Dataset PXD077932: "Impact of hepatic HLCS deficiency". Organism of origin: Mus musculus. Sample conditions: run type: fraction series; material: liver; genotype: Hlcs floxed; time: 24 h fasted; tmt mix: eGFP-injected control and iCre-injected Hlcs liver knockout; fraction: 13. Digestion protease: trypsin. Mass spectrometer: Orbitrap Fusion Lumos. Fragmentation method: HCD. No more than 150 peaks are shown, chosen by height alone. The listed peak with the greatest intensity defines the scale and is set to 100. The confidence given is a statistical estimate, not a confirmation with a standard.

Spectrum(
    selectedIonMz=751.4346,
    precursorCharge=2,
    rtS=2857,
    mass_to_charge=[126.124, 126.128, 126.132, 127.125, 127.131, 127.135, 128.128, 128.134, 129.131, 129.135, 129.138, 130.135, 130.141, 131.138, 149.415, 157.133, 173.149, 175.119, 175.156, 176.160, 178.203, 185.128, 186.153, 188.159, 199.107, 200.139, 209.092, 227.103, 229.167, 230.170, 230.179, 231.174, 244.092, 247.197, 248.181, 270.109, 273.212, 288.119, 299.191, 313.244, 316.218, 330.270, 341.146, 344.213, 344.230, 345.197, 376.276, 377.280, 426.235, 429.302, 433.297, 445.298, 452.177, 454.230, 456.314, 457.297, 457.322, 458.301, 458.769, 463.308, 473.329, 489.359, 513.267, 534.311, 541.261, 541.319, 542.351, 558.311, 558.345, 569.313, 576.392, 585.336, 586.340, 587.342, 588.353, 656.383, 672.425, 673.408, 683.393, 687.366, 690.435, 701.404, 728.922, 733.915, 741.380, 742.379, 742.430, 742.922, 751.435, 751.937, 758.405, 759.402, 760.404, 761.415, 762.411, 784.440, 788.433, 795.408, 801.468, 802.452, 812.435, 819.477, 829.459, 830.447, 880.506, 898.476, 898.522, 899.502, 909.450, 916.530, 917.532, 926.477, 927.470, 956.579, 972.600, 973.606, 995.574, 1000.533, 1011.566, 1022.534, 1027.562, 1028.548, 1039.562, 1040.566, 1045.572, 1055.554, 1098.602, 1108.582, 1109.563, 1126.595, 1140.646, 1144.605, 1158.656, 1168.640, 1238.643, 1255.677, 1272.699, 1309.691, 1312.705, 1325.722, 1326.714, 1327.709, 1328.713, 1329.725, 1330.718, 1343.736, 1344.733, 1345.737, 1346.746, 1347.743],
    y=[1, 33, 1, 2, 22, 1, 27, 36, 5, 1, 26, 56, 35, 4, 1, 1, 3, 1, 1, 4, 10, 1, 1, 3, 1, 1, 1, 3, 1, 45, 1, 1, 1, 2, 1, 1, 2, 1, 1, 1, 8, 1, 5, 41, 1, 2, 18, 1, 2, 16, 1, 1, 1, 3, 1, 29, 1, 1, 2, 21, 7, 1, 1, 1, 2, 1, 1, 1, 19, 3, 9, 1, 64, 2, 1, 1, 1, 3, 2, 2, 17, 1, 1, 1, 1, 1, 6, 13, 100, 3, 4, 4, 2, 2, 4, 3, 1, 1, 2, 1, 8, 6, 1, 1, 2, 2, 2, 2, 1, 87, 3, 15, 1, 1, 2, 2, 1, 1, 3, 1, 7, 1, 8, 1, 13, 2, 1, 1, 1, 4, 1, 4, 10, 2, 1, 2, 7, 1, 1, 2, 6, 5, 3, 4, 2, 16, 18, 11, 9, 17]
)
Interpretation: (+229.16)-NLEPENLSK(+229.16) 99%
Theoretical neutral mass: 1500.8554 Da
Share of listed intensity explained: 81%
Cleavages seen: 8 of 8
Species: Mus musculus
Observed mass: 1500.855 Da
Interpreted peaks: 376.28 -> y1; 463.31 -> y2; 576.39 -> y3; 690.44 -> y4; 819.48 -> y5; 916.53 -> y6; 458.77 -> y6^2; 1045.57 -> y7; 1158.66 -> y8; 344.21 -> b1; 457.30 -> b2; 586.34 -> b3; 683.39 -> b4; 812.44 -> b5; 926.48 -> b6; 1039.56 -> b7; 1126.60 -> b8; 445.30 -> y2-H2O; 672.43 -> y4-H2O; 673.41 -> y4-NH3; 801.47 -> y5-H2O; 802.45 -> y5-NH3; 898.52 -> y6-H2O; 899.50 -> y6-NH3; 1027.56 -> y7-H2O; 1028.55 -> y7-NH3; 1140.65 -> y8-H2O; 569.31 -> b3-NH3; 795.41 -> b5-NH3; 909.45 -> b6-NH3; 1022.53 -> b7-NH3; 1108.58 -> b8-H2O; 1109.56 -> b8-NH3; 316.22 -> a1; 429.30 -> a2; 558.35 -> a3; 784.44 -> a5; 1011.57 -> a7; 1098.60 -> a8; 742.43 -> precursor-H2O^2; 742.92 -> precursor-NH3^2; 751.44 -> precursor^2; 199.11 -> int. EP-CO; 209.09 -> int. EP-H2O; 227.10 -> int. EP; 244.09 -> int. EN; 341.15 -> int. PEN; 454.23 -> int. PENL; 541.26 -> int. PENLS; 230.17 -> tag ion; 126.12 -> reporter; 126.13 -> reporter; 126.13 -> reporter; 127.13 -> reporter; 127.13 -> reporter; 127.14 -> reporter; 128.13 -> reporter; 128.13 -> reporter; 129.13 -> reporter; 129.14 -> reporter; 129.14 -> reporter; 130.14 -> reporter; 130.14 -> reporter; 131.14 -> reporter; 231.17 -> tag ion+i; 377.28 -> y1+i; 458.30 -> b2+i; 587.34 -> b3+i; 751.94 -> precursor^2+i; 917.53 -> y6+i; 1040.57 -> b7+i